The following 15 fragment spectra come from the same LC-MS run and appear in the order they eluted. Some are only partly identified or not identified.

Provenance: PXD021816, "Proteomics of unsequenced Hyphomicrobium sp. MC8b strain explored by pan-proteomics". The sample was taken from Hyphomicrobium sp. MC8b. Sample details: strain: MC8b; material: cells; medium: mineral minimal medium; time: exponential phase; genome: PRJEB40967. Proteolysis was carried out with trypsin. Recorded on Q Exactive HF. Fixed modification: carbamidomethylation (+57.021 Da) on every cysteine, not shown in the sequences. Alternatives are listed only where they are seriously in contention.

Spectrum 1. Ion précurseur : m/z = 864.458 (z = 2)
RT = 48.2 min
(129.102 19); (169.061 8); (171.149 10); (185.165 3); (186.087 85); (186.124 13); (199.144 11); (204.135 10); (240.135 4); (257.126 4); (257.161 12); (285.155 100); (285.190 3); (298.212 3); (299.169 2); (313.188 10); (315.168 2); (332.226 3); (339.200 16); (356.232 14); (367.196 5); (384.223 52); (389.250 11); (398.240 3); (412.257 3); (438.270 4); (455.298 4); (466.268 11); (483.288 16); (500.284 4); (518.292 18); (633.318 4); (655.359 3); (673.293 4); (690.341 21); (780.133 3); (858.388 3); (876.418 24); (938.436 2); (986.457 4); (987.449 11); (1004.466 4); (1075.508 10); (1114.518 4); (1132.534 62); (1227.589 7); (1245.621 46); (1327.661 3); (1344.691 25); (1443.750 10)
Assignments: none made
Rank 1: unknown

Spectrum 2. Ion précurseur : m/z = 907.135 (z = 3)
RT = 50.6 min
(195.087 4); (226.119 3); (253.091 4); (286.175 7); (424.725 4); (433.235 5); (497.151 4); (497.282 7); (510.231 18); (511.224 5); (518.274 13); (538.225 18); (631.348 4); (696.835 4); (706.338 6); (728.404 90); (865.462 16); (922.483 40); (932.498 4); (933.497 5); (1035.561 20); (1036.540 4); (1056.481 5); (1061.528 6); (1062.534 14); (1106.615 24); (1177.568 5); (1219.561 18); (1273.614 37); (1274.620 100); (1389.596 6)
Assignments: 518.274 [y6], 631.348 [y7], 728.404 [y8], 865.462 [y9], 433.235 [y9^2+], 922.483 [y10], 1035.561 [y11], 1106.615 [y12], 424.725 [y9-NH3^2+], 1036.540 [y22-NH3^2+], 511.224 [b5-H2O], 706.338 [b14-NH3^2+], 195.087 [int(GH)]
Rank 1: GLGWDTEKVNVN[Deamidated]GGAIAIGHPIGASGAR via the M+1 peak (prob. 0.70); else GLGWDTEKVN[Deamidated]VNGGAIAIGHPIGASGAR via the M+1 peak (prob. 0.15)

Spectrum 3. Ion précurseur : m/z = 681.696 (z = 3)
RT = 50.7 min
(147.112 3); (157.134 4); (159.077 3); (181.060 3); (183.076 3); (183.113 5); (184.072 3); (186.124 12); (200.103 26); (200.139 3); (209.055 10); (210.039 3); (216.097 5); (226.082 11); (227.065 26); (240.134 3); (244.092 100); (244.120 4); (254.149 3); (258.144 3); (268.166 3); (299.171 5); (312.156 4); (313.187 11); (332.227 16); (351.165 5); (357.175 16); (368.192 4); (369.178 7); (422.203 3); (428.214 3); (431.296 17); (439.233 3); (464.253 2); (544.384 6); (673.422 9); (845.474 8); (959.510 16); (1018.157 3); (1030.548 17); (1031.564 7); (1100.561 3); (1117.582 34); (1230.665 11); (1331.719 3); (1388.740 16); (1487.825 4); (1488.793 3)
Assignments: 147.112 [y1], 332.227 [y3], 431.296 [y4], 673.422 [y6], 845.474 [y8], 959.510 [y9], 1030.548 [y10], 1117.582 [y11], 1230.665 [y12], 1331.719 [y13], 1388.740 [y14], 244.092 [b2], 357.175 [b3], 428.214 [b4], 1100.561 [y11-NH3], 226.082 [b2-H2O], 227.065 [b2-NH3], 216.097 [a2], 159.077 [int(GT)], 186.124 [int(GK)], 200.103 [int(AQ)], 240.134 [int(VGT-H2O)], 258.144 [int(VGT)], 299.171 [int(AQV)], 313.187 [int(QIA)]
Rank 1: DQIAQVGTISANGDE[Methyl]VVGKK (prob. 0.65)

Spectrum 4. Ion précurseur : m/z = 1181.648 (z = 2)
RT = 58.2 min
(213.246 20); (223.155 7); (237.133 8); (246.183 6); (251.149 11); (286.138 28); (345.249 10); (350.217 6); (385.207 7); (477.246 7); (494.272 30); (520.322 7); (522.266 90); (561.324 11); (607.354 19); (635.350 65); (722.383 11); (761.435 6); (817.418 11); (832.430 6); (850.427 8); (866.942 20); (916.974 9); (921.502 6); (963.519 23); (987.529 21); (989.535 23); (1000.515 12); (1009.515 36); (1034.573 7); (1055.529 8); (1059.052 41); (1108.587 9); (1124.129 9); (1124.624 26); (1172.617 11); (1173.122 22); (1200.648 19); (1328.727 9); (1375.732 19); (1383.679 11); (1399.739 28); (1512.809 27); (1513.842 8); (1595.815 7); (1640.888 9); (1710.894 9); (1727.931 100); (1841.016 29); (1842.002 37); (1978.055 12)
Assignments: 246.183 [y2], 345.249 [y3], 1399.739 [y13], 1512.809 [y14], 1640.888 [y15], 1727.931 [y16], 1841.016 [y17], 1978.055 [y18], 989.535 [y18^2+], 1124.129 [y21^2+], 286.138 [b3], 385.207 [b4], 522.266 [b5], 635.350 [b6], 722.383 [b7], 850.427 [b8], 963.519 [b9], 866.942 [b16^2+], 1009.515 [b19^2+], 1059.052 [b20^2+], 1108.587 [b21^2+], 1710.894 [y16-NH3], 832.430 [b8-H2O], 1000.515 [b19-H2O^2+], 494.272 [a5], 607.354 [a6], 1172.617 [prec-H2O^2+], 1173.122 [prec-NH3^2+], 223.155 [int(HI-CO)], 237.133 [int(VH)], 251.149 [int(HI)], 350.217 [int(LVH)]
Rank 1: DGLVHISQLSQGRPE[Methyl]TVGEVVK (prob. 0.45); else DGLVHISQLSQGR[Methyl]PETVGEVVK (prob. 0.35); else DGLVHISQLSQGRPETVGE[Methyl]VVK (prob. 0.05)

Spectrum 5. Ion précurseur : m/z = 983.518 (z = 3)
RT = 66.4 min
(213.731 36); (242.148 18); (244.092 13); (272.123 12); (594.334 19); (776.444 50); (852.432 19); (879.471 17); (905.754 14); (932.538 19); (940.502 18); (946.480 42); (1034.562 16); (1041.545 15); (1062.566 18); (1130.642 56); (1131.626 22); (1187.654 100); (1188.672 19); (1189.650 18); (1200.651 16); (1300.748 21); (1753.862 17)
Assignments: 776.444 [y7], 932.538 [y9], 1130.642 [y11], 1187.654 [y12], 594.334 [y12^2+], 1300.748 [y13], 242.148 [b3], 852.432 [b8], 1062.566 [b10], 244.092 [int(QD)]
Rank 1: AGLQDPNRPIGSFM[Oxidation]FLGPTGVGKTELTK via the M+1 peak (prob. 0.90)

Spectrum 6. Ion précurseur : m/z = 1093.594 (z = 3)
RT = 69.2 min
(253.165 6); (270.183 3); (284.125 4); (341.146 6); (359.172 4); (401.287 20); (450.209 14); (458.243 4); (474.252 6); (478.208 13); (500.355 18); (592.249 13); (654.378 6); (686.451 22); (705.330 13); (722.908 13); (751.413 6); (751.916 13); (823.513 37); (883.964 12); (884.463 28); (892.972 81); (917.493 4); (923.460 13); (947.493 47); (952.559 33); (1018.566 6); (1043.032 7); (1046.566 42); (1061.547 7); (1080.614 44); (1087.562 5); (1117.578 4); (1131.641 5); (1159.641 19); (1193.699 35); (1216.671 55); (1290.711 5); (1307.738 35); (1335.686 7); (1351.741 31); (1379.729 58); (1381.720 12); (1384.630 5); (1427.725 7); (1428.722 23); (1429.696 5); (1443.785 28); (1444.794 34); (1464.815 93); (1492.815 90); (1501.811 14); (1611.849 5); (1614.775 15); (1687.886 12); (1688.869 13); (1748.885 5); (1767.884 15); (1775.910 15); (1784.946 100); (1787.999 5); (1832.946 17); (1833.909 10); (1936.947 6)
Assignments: 401.287 [y3], 500.355 [y4], 686.451 [y6], 823.513 [y7], 952.559 [y8], 1080.614 [y9], 1193.699 [y10], 1307.738 [y11], 654.378 [y11^2+], 1444.794 [y12], 722.908 [y12^2+], 1501.811 [y13], 751.413 [y13^2+], 1687.886 [y15], 1784.946 [y16], 892.972 [y16^2+], 947.493 [b8], 474.252 [b8^2+], 1046.566 [b9], 1159.641 [b10], 1216.671 [b11], 1379.729 [b12], 1492.815 [b13], 1775.910 [b16], 1832.946 [b17], 1290.711 [y11-NH3], 1767.884 [y16-NH3], 883.964 [y16-H2O^2+], 884.463 [y16-NH3^2+], 253.165 [b2-NH3], 1018.566 [a9], 1351.741 [a12], 1464.815 [a13], 270.183 [int(VIG)], 284.125 [int(PGE)], 341.146 [int(PGEG)], 592.249 [int(PGEGHN)], 751.916 [y13^2+ M+1]
Rank 1: IRLTNGYEVIGYIPGEGHNLQEHSVVLIR via the M+2 peak (prob. 0.99)

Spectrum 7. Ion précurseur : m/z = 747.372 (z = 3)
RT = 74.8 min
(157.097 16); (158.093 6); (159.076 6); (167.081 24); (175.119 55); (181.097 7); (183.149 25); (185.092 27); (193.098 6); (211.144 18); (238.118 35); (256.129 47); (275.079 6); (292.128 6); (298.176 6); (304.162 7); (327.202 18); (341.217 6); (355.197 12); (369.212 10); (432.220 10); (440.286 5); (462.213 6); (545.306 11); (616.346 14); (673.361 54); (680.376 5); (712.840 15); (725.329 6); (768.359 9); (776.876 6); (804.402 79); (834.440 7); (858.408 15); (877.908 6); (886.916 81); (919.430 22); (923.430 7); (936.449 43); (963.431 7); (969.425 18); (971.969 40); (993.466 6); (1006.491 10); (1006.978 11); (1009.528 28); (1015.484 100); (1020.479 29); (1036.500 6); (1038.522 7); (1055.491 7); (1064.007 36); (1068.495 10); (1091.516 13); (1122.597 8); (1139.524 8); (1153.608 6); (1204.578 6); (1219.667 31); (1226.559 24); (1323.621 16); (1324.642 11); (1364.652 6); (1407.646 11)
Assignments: none made
Rank 1: unknown

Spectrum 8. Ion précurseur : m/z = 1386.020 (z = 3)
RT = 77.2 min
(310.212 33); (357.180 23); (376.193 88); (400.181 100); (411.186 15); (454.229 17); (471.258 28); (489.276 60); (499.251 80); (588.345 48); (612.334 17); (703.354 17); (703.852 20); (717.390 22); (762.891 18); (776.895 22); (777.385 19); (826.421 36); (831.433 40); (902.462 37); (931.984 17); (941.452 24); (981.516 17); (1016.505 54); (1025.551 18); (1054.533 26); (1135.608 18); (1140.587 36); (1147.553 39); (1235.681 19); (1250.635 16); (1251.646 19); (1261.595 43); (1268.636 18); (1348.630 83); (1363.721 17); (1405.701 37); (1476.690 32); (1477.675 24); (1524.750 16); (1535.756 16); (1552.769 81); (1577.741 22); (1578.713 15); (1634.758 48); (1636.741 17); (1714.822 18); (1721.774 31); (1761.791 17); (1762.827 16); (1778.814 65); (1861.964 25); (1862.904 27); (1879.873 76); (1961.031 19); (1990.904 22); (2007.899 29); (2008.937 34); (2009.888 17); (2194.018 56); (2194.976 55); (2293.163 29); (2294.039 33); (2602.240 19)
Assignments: 376.193 [y3], 489.276 [y4], 588.345 [y5], 717.390 [y6], 831.433 [y7], 902.462 [y8], 1016.505 [y9], 1147.553 [y10], 1261.595 [y11], 1348.630 [y12], 1476.690 [y13], 1577.741 [y14], 1634.758 [y15], 1721.774 [y16], 1778.814 [y17], 1879.873 [y18], 2007.899 [y19], 2194.018 [y20], 2602.240 [y24], 400.181 [b4], 499.251 [b5], 612.334 [b6], 703.852 [b13^2+], 777.385 [b14^2+], 931.984 [b17^2+], 981.516 [b18^2+], 1761.791 [y17-NH3], 1990.904 [y19-NH3], 1535.756 [b14-H2O], 471.258 [a5], 310.212 [int(PLV)]
Rank 1: AAQEVIEGKLDDHFPLVVWQTGSGTQSNMNANEVISNR via the M+1 peak (prob. 0.98)

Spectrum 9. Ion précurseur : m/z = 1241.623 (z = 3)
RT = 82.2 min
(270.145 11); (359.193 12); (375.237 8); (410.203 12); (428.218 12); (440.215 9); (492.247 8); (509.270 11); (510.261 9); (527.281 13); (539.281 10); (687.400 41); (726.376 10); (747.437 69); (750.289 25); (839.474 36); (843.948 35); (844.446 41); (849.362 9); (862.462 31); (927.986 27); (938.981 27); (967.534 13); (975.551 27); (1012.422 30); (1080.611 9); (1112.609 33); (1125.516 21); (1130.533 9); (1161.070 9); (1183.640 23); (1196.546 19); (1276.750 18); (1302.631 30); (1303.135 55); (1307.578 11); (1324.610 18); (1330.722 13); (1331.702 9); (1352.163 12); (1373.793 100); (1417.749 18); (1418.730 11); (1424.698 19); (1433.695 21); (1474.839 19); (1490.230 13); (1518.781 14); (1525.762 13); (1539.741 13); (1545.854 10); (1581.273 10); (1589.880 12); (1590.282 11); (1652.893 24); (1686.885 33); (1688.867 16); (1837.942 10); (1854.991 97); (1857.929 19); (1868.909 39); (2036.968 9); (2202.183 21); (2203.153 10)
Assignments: 375.237 [y3], 747.437 [y7], 862.462 [y8], 975.551 [y9], 1112.609 [y10], 1183.640 [y11], 1330.722 [y12], 1417.749 [y13], 1518.781 [y14], 1686.885 [y16], 843.948 [y16^2+], 1854.991 [y18], 927.986 [y18^2+], 1161.070 [y22^2+], 1302.631 [y25^2+], 1352.163 [y26^2+], 1433.695 [y27^2+], 1490.230 [y28^2+], 1525.762 [y29^2+], 359.193 [b4], 1539.741 [b15], 1868.909 [b18], 2036.968 [b20], 844.446 [y8-H2O], 1837.942 [y18-NH3], 1424.698 [y27-H2O^2+], 1581.273 [y30-NH3^2+], 428.218 [b5-H2O], 527.281 [b6-H2O], 726.376 [b8-H2O], 839.474 [b9-H2O], 270.145 [int(PAT)], 1303.135 [y25^2+ M+1]
Rank 1: GSITSVQAIYVPADDLTDPAPATSFAHLDATTVLSR + a sodium ion in place of a proton (+21.982 Da) (site open) (prob. 0.90)

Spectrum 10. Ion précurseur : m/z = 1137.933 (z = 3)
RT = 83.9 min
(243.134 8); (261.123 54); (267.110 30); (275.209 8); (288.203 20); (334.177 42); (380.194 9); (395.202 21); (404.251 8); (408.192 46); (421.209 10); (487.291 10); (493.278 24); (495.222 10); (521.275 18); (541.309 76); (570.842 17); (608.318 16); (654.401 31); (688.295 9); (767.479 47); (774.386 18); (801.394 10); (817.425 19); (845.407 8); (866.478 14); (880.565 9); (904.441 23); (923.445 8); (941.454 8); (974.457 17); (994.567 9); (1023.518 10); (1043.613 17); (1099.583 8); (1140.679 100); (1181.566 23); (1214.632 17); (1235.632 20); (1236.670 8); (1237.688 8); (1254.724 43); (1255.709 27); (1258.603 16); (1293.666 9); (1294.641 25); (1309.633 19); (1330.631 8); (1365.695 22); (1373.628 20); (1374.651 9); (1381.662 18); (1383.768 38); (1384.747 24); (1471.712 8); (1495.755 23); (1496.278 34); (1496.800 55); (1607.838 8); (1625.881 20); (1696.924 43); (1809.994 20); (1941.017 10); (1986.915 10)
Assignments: 275.209 [y2], 404.251 [y3], 541.309 [y4], 654.401 [y5], 767.479 [y6], 880.565 [y7], 1043.613 [y8], 1140.679 [y9], 570.842 [y9^2+], 1254.724 [y10], 1383.768 [y11], 1625.881 [y13], 1696.924 [y14], 1809.994 [y15], 334.177 [b3], 421.209 [b4], 801.394 [b14^2+], 1237.688 [y10-NH3], 1495.755 [b26-NH3^2+], 243.134 [int(EL)], 261.123 [int(PY)], 267.110 [int(HE)], 380.194 [int(IHE)], 395.202 [int(HEK)], 408.192 [int(PYF)], 487.291 [int(PYIL)], 493.278 [int(LIHE)], 495.222 [int(SPYF)], 521.275 [int(PYFI)]
Rank 1: GYLSPYFITNADKMIAELENPYILIHEKK via the M+1 peak (prob. 0.80); else GYLSPYFITN[Deamidated]ADKMIAELENPYILIHEKK (prob. 0.15)

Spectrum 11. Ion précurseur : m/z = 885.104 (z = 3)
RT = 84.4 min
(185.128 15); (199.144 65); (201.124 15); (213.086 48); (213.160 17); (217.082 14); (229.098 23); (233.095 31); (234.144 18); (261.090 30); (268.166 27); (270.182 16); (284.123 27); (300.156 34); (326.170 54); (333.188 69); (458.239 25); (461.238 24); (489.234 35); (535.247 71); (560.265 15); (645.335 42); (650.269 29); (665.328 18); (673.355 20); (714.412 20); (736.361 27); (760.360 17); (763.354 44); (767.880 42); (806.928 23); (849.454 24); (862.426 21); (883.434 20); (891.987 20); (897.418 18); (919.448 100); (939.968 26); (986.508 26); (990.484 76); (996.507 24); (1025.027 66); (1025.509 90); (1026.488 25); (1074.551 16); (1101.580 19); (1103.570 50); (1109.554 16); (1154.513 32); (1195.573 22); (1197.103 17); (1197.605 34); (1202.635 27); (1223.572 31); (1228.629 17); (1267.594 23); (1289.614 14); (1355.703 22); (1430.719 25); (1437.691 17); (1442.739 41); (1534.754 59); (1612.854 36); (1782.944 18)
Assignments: 645.335 [y7], 760.360 [y8], 897.418 [y9], 1154.513 [y12], 1267.594 [y13], 1437.691 [y15], 1534.754 [y16], 767.880 [y16^2+]
Rank 1: AGDVDFVLADIPGLIEGAHDGAGLGDR via the M+3 peak (prob. 0.90)

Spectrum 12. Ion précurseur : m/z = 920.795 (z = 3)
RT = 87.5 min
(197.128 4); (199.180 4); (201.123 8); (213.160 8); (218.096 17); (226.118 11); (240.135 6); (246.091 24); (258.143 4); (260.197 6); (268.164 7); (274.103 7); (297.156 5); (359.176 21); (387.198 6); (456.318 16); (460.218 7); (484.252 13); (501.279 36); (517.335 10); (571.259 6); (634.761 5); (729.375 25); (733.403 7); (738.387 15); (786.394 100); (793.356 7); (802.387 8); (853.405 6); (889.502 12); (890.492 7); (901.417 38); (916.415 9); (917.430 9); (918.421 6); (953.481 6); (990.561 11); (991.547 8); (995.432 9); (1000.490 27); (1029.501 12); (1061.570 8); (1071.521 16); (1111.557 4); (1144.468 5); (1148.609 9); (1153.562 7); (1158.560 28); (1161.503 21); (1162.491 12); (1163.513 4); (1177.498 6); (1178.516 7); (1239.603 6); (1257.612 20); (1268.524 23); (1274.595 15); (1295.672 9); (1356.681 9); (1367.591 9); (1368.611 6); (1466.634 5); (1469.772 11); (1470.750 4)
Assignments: 501.279 [y4], 729.375 [y6], 786.394 [y7], 901.417 [y8], 1000.490 [y9], 1071.521 [y10], 1158.560 [y11], 1257.612 [y12], 1356.681 [y13], 1469.772 [y14], 246.091 [b2], 359.176 [b3], 460.218 [b4], 1177.498 [b12], 387.198 [y3-NH3], 484.252 [y4-NH3], 1239.603 [y12-H2O], 571.259 [b6-NH3], 916.415 [b9-H2O], 218.096 [a2], 213.160 [int(LV)], 226.118 [int(PQ)], 240.135 [int(VSA-H2O)], 258.143 [int(VSA)]
Rank 1: NMITGAAQM[Oxidation]DGAILVVSAVDGPMPQTR via the M+1 peak (prob. 0.95)

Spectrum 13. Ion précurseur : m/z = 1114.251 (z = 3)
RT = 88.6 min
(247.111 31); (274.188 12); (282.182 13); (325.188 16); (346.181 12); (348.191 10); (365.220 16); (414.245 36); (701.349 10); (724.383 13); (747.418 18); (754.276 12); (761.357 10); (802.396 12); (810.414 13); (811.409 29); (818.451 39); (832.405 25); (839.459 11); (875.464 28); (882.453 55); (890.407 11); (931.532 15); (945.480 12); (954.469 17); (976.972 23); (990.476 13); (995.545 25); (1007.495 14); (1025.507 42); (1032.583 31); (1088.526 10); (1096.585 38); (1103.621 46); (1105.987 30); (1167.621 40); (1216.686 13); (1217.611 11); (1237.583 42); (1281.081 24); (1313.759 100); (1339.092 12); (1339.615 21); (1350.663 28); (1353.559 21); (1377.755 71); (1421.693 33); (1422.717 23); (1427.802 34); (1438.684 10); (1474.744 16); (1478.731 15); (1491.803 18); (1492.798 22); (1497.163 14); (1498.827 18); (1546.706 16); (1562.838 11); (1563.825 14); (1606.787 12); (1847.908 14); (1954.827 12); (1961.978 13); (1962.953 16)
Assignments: 724.383 [y6], 811.409 [y7], 882.453 [y8], 995.545 [y9], 1096.585 [y10], 1167.621 [y11], 1377.755 [y13], 1492.798 [y14], 1563.825 [y15], 348.191 [b3], 810.414 [b7], 954.469 [b9], 1025.507 [b10], 1237.583 [b12], 1350.663 [b13], 1421.693 [b14], 1478.731 [b15], 747.418 [y7-CH4SO], 818.451 [y8-CH4SO], 931.532 [y9-CH4SO], 1032.583 [y10-CH4SO], 1103.621 [y11-CH4SO], 1313.759 [y13-CH4SO], 1007.495 [b10-H2O], 282.182 [int(PIA)]
Rank 1: ALYEPVHGSAPDIAGKGLAN[Deamidated]PIATIASFAM[Oxidation]ALR via the M+1 peak (prob. 0.55); else ALYEPVHGSAPDIAGKGLANPIATIASFAM[Oxidation]ALR via the M+2 peak (prob. 0.35)

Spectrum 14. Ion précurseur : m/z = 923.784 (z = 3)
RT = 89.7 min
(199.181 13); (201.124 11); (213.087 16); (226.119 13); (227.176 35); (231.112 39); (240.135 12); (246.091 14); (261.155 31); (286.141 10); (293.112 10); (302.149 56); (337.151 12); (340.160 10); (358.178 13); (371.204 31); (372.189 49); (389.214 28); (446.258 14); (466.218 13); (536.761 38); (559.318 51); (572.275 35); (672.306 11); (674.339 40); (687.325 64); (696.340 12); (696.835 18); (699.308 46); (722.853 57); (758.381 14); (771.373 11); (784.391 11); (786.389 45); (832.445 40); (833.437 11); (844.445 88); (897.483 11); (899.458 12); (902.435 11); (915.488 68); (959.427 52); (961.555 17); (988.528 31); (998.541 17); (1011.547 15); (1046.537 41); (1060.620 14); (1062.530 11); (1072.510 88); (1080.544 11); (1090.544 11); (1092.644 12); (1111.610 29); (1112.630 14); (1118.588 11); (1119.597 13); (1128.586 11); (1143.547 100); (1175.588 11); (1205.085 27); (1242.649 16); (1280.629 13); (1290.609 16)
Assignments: 261.155 [y2], 389.214 [y3], 559.318 [y5], 674.339 [y6], 844.445 [y8], 915.488 [y9], 1046.537 [y10], 699.308 [b7], 959.427 [b9], 1072.510 [b10], 1143.547 [b11], 1290.609 [b12], 371.204 [y3-H2O], 372.189 [y3-NH3], 897.483 [y9-H2O], 1242.649 [y12-CH4SO], 213.087 [int(PD)], 226.119 [int(PGA)], 286.141 [int(GLD)], 340.160 [int(PGAN)]
Rank 1: FPDPGANPYLAFTAM[Oxidation]LMAGLDGIQNK via the M+1 peak (prob. 0.95); else FPDPGANPYLAFTAMLM[Oxidation]AGLDGIQNK via the M+1 peak (prob. 0.05)

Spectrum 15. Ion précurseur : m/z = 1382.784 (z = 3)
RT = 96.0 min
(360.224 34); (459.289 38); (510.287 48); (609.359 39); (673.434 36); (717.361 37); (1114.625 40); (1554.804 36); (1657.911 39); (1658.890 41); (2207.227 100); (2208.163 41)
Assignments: 360.224 [y3], 459.289 [y4], 673.434 [y6], 1114.625 [y11], 2207.227 [y21], 717.361 [b7], 510.287 [int(PVLEA)], 609.359 [int(PVLEAV)]
Rank 1: LSGLQAM[Oxidation]LPVLEAVVQSGKPLLIIAEDVEGEALATLVVNK via the M+2 peak (prob. 0.60)